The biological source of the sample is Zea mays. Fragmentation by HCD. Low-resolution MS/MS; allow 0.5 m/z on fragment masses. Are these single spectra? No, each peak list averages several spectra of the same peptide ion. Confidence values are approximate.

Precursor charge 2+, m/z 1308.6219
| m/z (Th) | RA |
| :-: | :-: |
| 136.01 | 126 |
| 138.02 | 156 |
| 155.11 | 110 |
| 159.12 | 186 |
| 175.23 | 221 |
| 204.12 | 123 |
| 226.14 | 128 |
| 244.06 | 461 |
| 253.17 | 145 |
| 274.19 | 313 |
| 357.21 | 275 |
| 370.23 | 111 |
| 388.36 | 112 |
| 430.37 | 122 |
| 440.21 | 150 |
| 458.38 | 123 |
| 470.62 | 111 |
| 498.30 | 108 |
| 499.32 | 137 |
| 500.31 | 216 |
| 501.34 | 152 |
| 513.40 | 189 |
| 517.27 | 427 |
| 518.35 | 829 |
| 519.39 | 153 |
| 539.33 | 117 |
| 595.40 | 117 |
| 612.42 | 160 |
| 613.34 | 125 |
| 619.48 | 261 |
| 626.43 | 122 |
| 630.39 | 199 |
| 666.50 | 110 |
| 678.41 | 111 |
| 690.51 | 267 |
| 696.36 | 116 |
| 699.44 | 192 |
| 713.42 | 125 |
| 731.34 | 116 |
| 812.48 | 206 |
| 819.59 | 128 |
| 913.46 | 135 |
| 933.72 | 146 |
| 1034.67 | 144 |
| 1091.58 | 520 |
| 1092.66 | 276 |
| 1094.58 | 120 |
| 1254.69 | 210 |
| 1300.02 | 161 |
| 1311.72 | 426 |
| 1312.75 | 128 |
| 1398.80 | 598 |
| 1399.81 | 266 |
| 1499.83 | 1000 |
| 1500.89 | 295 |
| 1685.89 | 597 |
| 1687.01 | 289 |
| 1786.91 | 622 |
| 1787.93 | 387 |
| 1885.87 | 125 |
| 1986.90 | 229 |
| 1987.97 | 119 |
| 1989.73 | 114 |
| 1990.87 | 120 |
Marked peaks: 175.23 = y(1) +R; 518.35 = y(4) +PFV; 619.48 = y(5) +T; 690.51 = y(6) +A; 819.59 = y(7) +E; 933.72 = y(8) +N; 1034.67 = y(9) +T; 1091.58 = y(10) +G; 1254.69 = y(11) +Y; 1311.72 = y(12) +G; 1398.80 = y(13) +S; 1499.83 = y(14) +T; 1685.89 = y(15) +W; 1786.91 = y(16) +T; 1885.87 = y(17) +V; 1986.90 = y(18) +T; 388.36 = b(3) +SWN; 517.27 = b(4) +E; 630.39 = b(5) +I; 731.34 = b(6) +T; 370.23 = b(3)-H2O; 499.32 = b(4)-H2O; 612.42 = b(5)-H2O; 713.42 = b(6)-H2O; 812.48 = b(7)-H2O; 913.46 = b(8)-H2O; 274.19 = b(2) or y(2); 500.31 = b(4)-NH3 or y(4)-H2O; 1300.02 = prec-H2O^2; 136.01 = Imm-Y; 159.12 = Imm-W; 519.39 = y(4) iso1; 1092.66 = y(10) iso1; 1312.75 = y(12) iso1; 1399.81 = y(13) iso1; 1500.89 = y(14) iso1; 1687.01 = y(15) iso1; 1787.93 = y(16) iso1; 1987.97 = y(18) iso1
Candidate sequences:
#1 SWNEITVTWTSGYGTNEATPFVR, probability 0.99
Modified residues: none | Molecular formula: C118H170N30O38 | Theoretical neutral mass: 2615.2292 Da | Matched intensity: 75% | Order not fixed by the main ion series: S1-N3, P20-V22